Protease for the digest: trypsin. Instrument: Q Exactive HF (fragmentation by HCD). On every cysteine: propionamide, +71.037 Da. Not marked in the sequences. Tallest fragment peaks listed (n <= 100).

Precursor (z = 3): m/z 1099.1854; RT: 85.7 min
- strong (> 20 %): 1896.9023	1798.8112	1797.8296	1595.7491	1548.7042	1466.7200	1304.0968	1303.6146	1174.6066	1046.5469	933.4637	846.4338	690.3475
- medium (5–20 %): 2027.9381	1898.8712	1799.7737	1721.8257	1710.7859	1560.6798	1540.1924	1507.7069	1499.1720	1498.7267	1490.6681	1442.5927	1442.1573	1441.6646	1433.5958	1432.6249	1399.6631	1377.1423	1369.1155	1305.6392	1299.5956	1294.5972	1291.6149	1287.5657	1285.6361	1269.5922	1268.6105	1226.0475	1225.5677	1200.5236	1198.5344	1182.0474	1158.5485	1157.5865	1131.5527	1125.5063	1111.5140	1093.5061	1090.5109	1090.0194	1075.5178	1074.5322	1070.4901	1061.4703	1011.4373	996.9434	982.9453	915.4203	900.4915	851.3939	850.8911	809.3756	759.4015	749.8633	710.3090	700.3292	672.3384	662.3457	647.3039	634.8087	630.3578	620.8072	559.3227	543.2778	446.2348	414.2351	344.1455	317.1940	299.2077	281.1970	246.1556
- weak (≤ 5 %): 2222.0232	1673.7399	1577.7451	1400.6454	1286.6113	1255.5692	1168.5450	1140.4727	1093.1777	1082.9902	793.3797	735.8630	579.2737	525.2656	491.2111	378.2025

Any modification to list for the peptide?
No, none.

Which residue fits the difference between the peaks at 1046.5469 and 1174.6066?
The interval measures 128.0597 and matches glutamine (Q), residue mass 128.0586.

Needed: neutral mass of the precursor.
Mass (neutral) 3294.534 Da, computed as (m/z − 1.00728) × 3.

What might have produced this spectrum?
AKVDEFPLCGHMVSDEYEQLSSEALEAAR, 0.99

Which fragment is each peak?
246.16 [y2], 281.20 [b3-H2O], 299.21 [b3], 317.19 [y3], 344.15 [VDE internal], 414.24 [b4], 446.23 [y4], 491.21 [VDEF internal], 525.27 [b5-H2O], 543.28 [b5], 559.32 [y5], 579.27 [PLCGH internal], 630.36 [y6], 634.81 [b11^2], 672.34 [b6-H2O], 690.35 [b6], 700.33 [b12^2], 710.31 [PLCGHM internal], 749.86 [b13^2], 759.40 [y7], 793.38 [b14^2], 846.43 [y8], 850.89 [b15^2], 851.39 [b15^2+i], 900.49 [b8], 915.42 [b16^2], 933.46 [y9], 996.94 [b17^2], 1046.55 [y10], 1061.47 [b18^2], 1074.53 [b9], 1082.99 [y19^2], 1093.18 [prec-H2O^3], 1093.51 [prec-NH3^3], 1111.51 [y20^2], 1125.51 [b19^2], 1131.55 [b10], 1157.59 [y11-NH3], 1174.61 [y11], 1182.05 [b20^2], 1198.53 [y21^2], 1225.57 [b21^2], 1268.61 [b11], 1285.64 [y12-H2O], 1286.61 [y12-NH3], 1294.60 [y23-H2O^2], 1303.61 [y23^2], 1369.12 [b24^2], 1377.14 [y24^2], 1399.66 [b12], 1441.66 [y25^2], 1442.16 [y25^2+i], 1466.72 [y13], 1490.67 [y26-NH3^2], 1498.73 [b13], 1499.17 [y26^2], 1540.19 [y27-NH3^2], 1548.70 [y27^2], 1577.75 [y14-H2O], 1595.75 [y14], 1710.79 [y15], 1797.83 [y16], 1896.90 [y17], 2027.94 [y18], 2222.02 [y20]